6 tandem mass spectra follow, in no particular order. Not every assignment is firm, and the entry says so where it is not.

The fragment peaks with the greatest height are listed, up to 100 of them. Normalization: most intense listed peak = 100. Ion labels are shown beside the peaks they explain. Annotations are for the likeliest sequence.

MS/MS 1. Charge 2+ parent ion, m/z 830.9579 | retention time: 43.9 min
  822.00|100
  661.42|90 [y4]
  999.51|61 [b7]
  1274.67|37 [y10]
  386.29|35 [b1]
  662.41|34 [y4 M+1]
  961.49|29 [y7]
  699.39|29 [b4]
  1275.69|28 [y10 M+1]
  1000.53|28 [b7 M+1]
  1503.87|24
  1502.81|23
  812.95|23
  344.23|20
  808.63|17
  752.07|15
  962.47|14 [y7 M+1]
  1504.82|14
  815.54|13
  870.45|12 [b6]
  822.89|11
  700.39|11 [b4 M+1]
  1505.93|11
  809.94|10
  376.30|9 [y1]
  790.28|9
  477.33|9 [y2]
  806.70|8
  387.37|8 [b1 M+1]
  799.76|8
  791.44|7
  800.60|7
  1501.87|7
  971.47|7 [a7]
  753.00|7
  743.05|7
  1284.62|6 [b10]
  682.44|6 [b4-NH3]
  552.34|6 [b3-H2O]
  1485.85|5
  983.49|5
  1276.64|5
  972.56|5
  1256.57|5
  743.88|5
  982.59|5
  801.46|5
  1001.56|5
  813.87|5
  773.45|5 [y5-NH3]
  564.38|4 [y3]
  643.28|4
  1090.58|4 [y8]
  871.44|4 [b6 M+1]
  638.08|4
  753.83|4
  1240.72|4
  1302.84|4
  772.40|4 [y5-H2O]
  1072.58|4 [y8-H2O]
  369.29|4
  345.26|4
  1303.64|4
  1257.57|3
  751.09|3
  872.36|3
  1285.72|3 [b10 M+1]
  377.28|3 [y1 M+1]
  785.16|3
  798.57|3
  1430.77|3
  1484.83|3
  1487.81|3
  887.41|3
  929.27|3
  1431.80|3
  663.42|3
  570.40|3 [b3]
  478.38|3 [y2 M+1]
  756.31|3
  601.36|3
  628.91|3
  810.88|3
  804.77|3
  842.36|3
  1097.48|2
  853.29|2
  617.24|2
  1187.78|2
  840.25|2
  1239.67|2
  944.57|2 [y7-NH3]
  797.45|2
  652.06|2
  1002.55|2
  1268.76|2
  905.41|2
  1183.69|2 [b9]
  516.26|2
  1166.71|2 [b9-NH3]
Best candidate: (tmt)-RPSEGNEPSTK(tmt) via the M+1 peak, 0.99
Modifications: a TMT 6/10/11-plex tag on the N-terminus and a TMT 6/10/11-plex tag on K11; Molecular formula: C64[13C]8H120N18[15N]2O24; Cleavages seen: 8 of 10

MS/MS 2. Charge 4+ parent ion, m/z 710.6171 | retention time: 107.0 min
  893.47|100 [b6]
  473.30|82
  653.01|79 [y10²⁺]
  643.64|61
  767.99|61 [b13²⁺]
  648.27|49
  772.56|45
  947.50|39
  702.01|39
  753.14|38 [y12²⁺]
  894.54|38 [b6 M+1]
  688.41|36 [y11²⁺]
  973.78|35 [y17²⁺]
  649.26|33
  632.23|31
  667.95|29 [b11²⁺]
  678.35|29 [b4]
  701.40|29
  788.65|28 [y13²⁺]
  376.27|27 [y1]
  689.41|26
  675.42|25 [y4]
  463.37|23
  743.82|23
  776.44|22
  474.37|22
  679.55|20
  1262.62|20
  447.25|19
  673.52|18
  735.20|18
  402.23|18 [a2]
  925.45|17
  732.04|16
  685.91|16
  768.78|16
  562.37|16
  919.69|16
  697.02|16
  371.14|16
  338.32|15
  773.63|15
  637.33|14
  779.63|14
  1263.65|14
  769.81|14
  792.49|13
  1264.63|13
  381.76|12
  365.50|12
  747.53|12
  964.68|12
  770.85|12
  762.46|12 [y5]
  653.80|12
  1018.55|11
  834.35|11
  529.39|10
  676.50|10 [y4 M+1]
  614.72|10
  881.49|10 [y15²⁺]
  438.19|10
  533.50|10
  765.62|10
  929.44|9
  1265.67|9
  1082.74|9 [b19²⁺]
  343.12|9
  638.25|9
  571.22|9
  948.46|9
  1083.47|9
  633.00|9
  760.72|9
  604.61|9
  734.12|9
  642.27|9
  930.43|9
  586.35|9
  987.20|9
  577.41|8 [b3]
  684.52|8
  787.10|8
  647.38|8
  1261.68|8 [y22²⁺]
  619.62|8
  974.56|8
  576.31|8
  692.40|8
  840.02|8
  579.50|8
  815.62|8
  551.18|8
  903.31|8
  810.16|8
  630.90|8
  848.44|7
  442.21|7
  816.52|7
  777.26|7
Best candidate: (tmt)-SLFTSQPSGEAEAPQTTDSPTTK(tmt) via the M+1 peak, 0.99
Modifications: a TMT 6/10/11-plex tag on the N-terminus and a TMT 6/10/11-plex tag on K23; Molecular formula: C116[13C]8H198N28[15N]2O45; Cleavages seen: 12 of 22

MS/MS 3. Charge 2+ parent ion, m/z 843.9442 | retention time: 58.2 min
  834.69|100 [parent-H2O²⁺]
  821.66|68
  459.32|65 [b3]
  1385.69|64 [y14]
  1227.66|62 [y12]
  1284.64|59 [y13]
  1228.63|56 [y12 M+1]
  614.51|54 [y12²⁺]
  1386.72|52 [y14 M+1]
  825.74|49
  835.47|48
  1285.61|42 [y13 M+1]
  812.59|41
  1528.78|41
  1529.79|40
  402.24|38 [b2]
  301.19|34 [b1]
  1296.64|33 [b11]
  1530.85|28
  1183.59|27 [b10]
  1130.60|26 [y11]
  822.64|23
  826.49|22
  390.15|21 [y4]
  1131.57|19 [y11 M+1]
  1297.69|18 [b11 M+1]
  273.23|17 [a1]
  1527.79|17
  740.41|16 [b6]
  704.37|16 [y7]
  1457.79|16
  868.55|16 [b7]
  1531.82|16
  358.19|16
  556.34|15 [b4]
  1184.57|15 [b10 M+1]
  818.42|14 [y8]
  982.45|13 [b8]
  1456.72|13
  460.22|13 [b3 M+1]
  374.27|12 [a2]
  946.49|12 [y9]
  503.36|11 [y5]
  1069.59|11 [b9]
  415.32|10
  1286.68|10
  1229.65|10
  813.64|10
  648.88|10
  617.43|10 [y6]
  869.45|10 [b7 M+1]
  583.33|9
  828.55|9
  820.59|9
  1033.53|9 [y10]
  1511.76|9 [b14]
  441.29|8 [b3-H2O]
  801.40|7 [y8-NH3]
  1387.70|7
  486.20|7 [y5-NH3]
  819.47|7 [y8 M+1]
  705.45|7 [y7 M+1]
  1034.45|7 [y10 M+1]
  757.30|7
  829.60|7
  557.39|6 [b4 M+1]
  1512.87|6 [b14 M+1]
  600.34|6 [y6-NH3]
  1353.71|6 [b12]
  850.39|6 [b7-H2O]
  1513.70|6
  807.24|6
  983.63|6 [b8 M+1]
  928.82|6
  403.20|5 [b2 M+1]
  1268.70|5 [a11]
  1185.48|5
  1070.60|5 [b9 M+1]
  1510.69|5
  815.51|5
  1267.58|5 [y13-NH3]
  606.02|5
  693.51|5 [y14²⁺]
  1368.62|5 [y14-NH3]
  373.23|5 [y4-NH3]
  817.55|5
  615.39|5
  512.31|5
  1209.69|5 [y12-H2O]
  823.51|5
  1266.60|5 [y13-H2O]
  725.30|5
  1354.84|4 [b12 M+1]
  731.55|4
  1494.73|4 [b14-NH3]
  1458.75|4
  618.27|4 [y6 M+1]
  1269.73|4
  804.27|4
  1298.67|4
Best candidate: (tmt)-ATGPPSQNSNIGTGR via the M+1 peak, 0.99
Modifications: a TMT 6/10/11-plex tag on the N-terminus; Molecular formula: C66[13C]4H117N22[15N]O25; Cleavages seen: 13 of 14

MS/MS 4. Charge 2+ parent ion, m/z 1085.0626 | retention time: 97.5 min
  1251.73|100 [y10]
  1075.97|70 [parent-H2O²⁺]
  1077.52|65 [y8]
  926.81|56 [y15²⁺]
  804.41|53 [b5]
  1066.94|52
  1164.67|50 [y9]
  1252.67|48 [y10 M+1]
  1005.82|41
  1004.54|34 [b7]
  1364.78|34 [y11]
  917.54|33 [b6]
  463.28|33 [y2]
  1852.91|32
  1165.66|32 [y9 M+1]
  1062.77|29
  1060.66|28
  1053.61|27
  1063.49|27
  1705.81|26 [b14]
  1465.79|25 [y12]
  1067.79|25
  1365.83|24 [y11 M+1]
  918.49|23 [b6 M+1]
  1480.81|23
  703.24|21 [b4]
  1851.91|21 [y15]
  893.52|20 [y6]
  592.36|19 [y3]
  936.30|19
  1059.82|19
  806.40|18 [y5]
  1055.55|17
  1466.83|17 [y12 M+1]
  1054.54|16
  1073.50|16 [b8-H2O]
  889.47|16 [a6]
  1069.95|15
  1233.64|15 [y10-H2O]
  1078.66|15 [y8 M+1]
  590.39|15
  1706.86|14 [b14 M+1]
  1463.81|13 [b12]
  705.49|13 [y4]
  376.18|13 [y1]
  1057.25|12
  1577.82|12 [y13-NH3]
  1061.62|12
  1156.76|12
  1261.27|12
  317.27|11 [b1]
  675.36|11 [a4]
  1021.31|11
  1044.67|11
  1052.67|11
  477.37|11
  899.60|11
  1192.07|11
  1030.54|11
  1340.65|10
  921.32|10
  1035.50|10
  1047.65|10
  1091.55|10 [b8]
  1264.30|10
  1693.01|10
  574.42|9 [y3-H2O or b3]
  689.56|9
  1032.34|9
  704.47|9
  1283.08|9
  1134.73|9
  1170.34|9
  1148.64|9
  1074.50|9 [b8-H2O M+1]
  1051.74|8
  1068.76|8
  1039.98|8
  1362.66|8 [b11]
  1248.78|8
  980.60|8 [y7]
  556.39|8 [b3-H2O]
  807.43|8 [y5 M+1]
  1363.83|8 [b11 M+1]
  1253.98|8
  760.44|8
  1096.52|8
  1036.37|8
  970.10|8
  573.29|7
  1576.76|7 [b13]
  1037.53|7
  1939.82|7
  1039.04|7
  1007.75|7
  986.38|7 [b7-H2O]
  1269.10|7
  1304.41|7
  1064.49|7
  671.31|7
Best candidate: (tmt)-SPC(cam)ETISSPSSTLESK(tmt) via the M+1 peak, 0.99
Modifications: a TMT 6/10/11-plex tag on the N-terminus, carbamidomethylation on C3 and a TMT 6/10/11-plex tag on K16; Molecular formula: C85[13C]8H156N20[15N]2O34S; Cleavages seen: 13 of 15

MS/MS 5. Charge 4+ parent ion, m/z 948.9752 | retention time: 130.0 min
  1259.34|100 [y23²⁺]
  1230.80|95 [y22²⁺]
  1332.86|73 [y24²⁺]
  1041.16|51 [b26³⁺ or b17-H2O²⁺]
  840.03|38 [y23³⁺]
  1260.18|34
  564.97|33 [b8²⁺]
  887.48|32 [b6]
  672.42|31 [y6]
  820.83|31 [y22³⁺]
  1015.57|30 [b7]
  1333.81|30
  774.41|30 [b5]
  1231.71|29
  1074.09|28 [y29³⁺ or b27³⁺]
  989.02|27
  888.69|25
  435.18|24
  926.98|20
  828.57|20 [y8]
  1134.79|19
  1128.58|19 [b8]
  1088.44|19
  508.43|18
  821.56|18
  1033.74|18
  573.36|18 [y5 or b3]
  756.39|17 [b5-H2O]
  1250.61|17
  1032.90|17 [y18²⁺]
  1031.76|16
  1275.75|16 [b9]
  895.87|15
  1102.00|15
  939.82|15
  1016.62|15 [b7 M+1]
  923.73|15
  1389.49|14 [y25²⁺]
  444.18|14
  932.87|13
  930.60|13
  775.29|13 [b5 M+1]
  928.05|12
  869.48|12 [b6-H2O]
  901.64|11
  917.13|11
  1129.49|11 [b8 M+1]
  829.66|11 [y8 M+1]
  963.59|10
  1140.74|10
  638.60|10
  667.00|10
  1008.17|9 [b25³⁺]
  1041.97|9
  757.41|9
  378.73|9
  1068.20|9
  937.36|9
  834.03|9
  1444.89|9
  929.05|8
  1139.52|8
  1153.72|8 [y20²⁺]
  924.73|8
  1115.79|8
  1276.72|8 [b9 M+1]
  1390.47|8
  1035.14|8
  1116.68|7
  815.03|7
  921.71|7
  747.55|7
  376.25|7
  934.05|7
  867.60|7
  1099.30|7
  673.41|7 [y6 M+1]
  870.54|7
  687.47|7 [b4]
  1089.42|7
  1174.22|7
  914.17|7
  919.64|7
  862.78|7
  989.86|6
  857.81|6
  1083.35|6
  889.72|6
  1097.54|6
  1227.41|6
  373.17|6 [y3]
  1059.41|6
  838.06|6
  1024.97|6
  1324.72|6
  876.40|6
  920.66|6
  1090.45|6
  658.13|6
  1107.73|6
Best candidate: (tmt)-LDDNSIQLFGPGIQPHHC(cam)DLTNM(ox)DGVVTVTPR via the M+1 peak, 0.80 / (tmt)-LDDNSIQLFGP(ox)GIQPHHC(cam)DLTNMDGVVTVTPR via the M+1 peak, 0.15
The site of the modification is ambiguous.

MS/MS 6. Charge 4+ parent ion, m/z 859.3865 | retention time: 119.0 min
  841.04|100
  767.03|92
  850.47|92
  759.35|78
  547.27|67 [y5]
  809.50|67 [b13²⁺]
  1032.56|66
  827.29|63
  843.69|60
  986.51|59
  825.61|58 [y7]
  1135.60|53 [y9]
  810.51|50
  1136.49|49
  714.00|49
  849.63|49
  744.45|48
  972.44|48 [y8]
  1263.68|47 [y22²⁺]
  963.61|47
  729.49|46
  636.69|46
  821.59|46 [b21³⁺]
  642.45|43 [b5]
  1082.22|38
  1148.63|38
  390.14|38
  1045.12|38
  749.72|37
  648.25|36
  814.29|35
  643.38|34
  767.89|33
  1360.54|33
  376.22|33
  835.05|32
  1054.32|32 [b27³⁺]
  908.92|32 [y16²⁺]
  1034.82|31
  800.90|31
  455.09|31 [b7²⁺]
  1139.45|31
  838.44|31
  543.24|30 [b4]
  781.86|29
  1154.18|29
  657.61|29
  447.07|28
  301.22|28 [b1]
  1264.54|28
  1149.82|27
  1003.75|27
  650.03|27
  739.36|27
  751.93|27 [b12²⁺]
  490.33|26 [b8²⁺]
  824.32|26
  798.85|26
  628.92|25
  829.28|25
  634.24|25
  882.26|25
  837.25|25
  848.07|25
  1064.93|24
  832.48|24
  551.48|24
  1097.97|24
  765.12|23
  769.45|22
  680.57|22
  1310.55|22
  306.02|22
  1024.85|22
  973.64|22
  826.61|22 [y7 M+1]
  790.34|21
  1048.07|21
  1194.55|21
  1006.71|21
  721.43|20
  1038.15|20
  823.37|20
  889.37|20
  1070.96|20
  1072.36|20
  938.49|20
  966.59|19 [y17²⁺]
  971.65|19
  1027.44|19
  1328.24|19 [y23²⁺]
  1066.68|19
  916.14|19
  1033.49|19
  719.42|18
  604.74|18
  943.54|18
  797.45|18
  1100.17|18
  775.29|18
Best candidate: (tmt)-AGANVHEAC(cam)TFDDTSEGAVHYFYDESGVR via the M+1 peak, 0.99
Modifications: a TMT 6/10/11-plex tag on the N-terminus and carbamidomethylation on C9; Molecular formula: C145[13C]4H214N39[15N]O52S; Cleavages seen: 13 of 28

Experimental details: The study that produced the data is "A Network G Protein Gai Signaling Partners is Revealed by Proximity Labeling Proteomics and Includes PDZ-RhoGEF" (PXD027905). Origin (species): Homo sapiens. Digestion enzyme: trypsin. Run on Orbitrap Fusion, fragmented with CID. The fragment scans are low resolution (about ±0.5 m/z).